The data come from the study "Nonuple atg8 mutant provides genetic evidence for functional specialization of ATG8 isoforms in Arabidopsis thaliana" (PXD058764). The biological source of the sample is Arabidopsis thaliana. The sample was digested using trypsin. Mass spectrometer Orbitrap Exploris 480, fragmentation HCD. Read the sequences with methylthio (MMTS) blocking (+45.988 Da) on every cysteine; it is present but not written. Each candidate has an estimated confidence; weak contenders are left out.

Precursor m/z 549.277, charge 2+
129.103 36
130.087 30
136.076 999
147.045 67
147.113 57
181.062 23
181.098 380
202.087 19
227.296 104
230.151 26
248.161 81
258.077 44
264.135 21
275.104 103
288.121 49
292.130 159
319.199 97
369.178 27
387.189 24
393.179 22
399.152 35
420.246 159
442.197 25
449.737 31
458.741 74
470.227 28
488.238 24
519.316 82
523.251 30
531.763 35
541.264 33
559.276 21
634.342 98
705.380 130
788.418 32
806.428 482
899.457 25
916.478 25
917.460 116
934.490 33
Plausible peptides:
1) YQTADVTATK (almost certain)
Mods: none | Cleavages seen: 9 of 9 | Protein: DEAD-box ATP-dependent RNA helicase 12 (RH12, Q9M2E0) | Location: 113-122 | Precursor neutral mass: 1096.539 Da | Order not fixed by the main ion series: none
Fragment ions: 136.076 Y immonium | 806.428 y8 | 292.130 b2 | 420.246 y4 | 705.380 y7 | 917.460 y9-17 | 275.104 b2-17 | 634.342 y6 | 319.199 y3 | 519.316 y5 | 248.161 y2 | 458.741 y9-18(2+) | 147.113 y1 | 288.121 int TAD | 129.103 y1-18 | 934.490 y9 | 788.418 y8-18 | 130.087 y1-17 | 230.151 y2-18 | 916.478 y9-18 | 387.189 int TADV | 393.179 b3 | 264.135 a2